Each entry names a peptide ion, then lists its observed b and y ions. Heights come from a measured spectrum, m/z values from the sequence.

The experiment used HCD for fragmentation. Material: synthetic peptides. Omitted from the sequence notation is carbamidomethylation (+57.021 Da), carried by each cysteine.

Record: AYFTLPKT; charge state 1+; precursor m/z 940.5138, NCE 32
- 235.11, 340 <b2+>
- 248.16, 190 <y2+>
- 345.21, 999 <y3+>
- 382.18, 260 <b3+>
- 458.30, 130 <y4+>
- 483.22, 490 <b4+>
- 559.34, 80 <y5+>
- 706.41, 50 <y6+>

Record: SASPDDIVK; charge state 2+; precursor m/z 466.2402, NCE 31
- 147.11, 210 <y1+>
- 159.08, 829 <b2+>
- 246.11, 170 <b3+>
- 246.18, 140 <y2+>
- 343.69, 809 <y6++>
- 359.27, 80 <y3+>
- 387.21, 210 <y7++>
- 474.29, 150 <y4+>
- 589.32, 310 <y5+>
- 686.37, 999 <y6+>
- 773.40, 779 <y7+>
- 844.44, 40 <y8+>

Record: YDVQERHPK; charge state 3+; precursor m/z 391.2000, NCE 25
- 147.11, 30 <y1+>
- 244.17, 200 <y2+>
- 279.10, 70 <b2+>
- 397.72, 70 <y6++>
- 447.25, 390 <y7++>
- 464.72, 30 <b7++>
- 504.76, 999 <y8++>
- 537.33, 20 <y4+>
- 666.37, 20 <y5+>
- 791.37, 10 <b6+>
- 794.43, 30 <y6+>

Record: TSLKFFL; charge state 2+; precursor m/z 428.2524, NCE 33
- 132.10, 999 <y1+>
- 189.09, 769 <b2+>
- 279.17, 430 <y2+>
- 302.17, 50 <b3+>
- 426.24, 170 <y3+>
- 430.27, 150 <b4+>
- 554.33, 829 <y4+>
- 577.33, 470 <b5+>
- 667.42, 460 <y5+>
- 724.40, 200 <b6+>
- 754.45, 280 <y6+>

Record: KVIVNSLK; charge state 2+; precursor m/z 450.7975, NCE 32
- 147.11, 195 <y1+>
- 228.17, 78 <b2+>
- 341.25, 91 <b3+>
- 347.23, 91 <y3+>
- 461.27, 246 <y4+>
- 560.34, 298 <y5+>
- 641.40, 117 <b6+>
- 673.42, 999 <y6+>
- 772.49, 675 <y7+>

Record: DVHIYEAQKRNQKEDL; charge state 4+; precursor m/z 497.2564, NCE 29
- 132.10, 141 <y1+>
- 215.10, 91 <b2+>
- 247.13, 40 <y2+>
- 352.16, 333 <b3+>
- 379.18, 20 <b6++>
- 386.88, 20 <y9+++>
- 410.56, 303 <y10+++>
- 414.22, 20 <b10+++>
- 414.70, 20 <b7++>
- 451.74, 30 <y7++>
- 453.57, 20 <y11+++>
- 465.25, 222 <b4+>
- 504.27, 30 <y4+>
- 507.93, 161 <y12+++>
- 515.79, 161 <y8++>
- 537.62, 20 <b13+++>
- 545.62, 313 <y13+++>
- 579.81, 172 <y9++>
- 580.63, 81 <b14+++>
- 591.31, 999 <y14+++>
- 615.33, 252 <y10++>
- 618.97, 323 <b15+++>
- 624.33, 30 <y15+++>
- 628.31, 131 <b5+>
- 679.85, 172 <y11++>
- 761.39, 242 <y12++>
- 817.93, 50 <y13++>
- 828.39, 20 <b7+>

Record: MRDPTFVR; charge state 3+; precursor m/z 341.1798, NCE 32
- 175.12, 749 <y1+>
- 202.09, 180 <b3++>
- 274.19, 629 <y2+>
- 288.15, 140 <b2+>
- 403.18, 999 <b3+>
- 421.26, 959 <y3+>
- 445.75, 50 <y7++>
- 500.23, 90 <b4+>
- 522.30, 160 <y4+>
- 619.36, 70 <y5+>

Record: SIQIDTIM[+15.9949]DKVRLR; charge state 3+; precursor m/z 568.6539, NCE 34
- 175.12, 299 <y1+>
- 201.12, 587 <b2+>
- 288.20, 62 <y2+>
- 329.18, 422 <b3+>
- 336.24, 422 <y5++>
- 393.75, 62 <y6++>
- 442.27, 21 <b4+>
- 444.30, 31 <y3+>
- 467.27, 144 <y7++>
- 523.81, 134 <y8++>
- 574.33, 566 <y9++>
- 631.85, 989 <y10++>
- 671.47, 196 <y5+>
- 688.39, 896 <y11++>
- 752.42, 999 <y12++>
- 786.49, 21 <y6+>

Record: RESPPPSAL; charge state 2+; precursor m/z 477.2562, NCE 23
- 132.10, 400 <y1+>
- 203.14, 500 <y2+>
- 235.62, 117 <b4++>
- 284.15, 566 <b5++>
- 286.15, 33 <b2+>
- 332.67, 183 <b6++>
- 373.18, 200 <b3+>
- 376.19, 250 <b7++>
- 387.22, 100 <y4+>
- 411.71, 383 <b8++>
- 470.24, 166 <b4+>
- 484.28, 100 <y5+>
- 567.29, 117 <b5+>
- 581.33, 133 <y6+>
- 751.37, 899 <b7+>
- 822.41, 999 <b8+>

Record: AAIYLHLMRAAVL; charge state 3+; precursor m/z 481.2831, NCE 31
- 132.10, 170 <y1+>
- 143.08, 420 <b2+>
- 231.17, 100 <y2+>
- 256.17, 70 <b3+>
- 419.23, 30 <b4+>
- 455.77, 999 <y8++>
- 512.31, 340 <y9++>
- 529.35, 80 <y5+>
- 535.30, 500 <b9++>
- 570.82, 290 <b10++>
- 593.84, 609 <y10++>
- 606.34, 90 <b11++>
- 650.38, 639 <y11++>
- 660.39, 390 <y6+>
- 685.90, 280 <y12++>
- 773.47, 569 <y7+>
- 910.53, 490 <y8+>
- 1023.61, 160 <y9+>
- 1069.60, 70 <b9+>
- 1186.68, 60 <y10+>

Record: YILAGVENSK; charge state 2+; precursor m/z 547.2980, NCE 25
- 234.14, 10 <y2+>
- 277.15, 879 <b2+>
- 348.19, 80 <y3+>
- 390.24, 230 <b3+>
- 409.22, 140 <y8++>
- 461.28, 60 <b4+>
- 465.77, 20 <y9++>
- 477.23, 70 <y4+>
- 576.30, 40 <y5+>
- 633.32, 440 <y6+>
- 704.36, 460 <y7+>
- 817.44, 999 <y8+>
- 930.53, 30 <y9+>

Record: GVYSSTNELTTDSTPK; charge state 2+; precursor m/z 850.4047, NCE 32
- 147.11, 110 <y1+>
- 157.10, 220 <b2+>
- 244.17, 899 <y2+>
- 320.16, 300 <b3+>
- 345.21, 180 <y3+>
- 407.19, 110 <b4+>
- 432.25, 380 <y4+>
- 547.27, 230 <y5+>
- 648.32, 460 <y6+>
- 749.37, 999 <y7+>
- 772.36, 130 <y14++>
- 838.36, 40 <b8+>
- 862.45, 739 <y8+>
- 991.49, 460 <y9+>
- 1105.54, 639 <y10+>
- 1206.58, 649 <y11+>
- 1293.62, 779 <y12+>
- 1380.65, 679 <y13+>
- 1543.71, 140 <y14+>

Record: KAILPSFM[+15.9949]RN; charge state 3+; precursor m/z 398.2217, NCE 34
- 133.06, 30 <y1+>
- 200.14, 70 <b2+>
- 289.16, 130 <y2+>
- 292.14, 40 <y4++>
- 313.22, 430 <b3+>
- 384.18, 80 <y6++>
- 426.31, 999 <b4+>
- 436.20, 360 <y3+>
- 523.36, 20 <b5+>
- 583.27, 220 <y4+>
- 610.39, 70 <b6+>
- 670.30, 200 <y5+>
- 767.35, 40 <y6+>

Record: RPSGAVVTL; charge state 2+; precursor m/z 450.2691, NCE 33
- 132.10, 320 <y1+>
- 233.15, 659 <y2+>
- 284.66, 20 <b6++>
- 334.20, 20 <b7++>
- 384.72, 80 <b8++>
- 398.21, 10 <b4+>
- 469.25, 240 <b5+>
- 568.32, 999 <b6+>
- 667.39, 909 <b7+>
- 768.44, 230 <b8+>